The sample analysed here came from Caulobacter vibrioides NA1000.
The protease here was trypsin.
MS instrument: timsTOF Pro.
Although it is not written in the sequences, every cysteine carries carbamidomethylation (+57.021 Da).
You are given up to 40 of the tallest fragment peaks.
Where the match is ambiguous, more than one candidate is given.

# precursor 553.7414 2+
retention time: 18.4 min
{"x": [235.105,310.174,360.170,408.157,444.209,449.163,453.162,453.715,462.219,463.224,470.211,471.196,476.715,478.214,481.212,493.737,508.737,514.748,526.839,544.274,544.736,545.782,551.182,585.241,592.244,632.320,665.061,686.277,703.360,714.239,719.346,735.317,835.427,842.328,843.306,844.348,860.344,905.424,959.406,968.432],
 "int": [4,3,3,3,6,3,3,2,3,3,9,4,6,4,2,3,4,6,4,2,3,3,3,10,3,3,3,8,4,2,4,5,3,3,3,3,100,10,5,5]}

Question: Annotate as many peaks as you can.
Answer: 310.174 [y(2) +YK] | 470.211 [y(3) +C] | 585.241 [y(4) +D] | 686.277 [y(5) +T] | 860.344 [y(7) +SS] | 959.406 [y(8) +V] | 842.328 [y(7)-18] | 843.306 [y(7)-17] | 471.196 [y(8)-18(2+)] | 544.736 [parent-18(2+)]

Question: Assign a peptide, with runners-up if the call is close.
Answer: FVSSTDCYK, 99%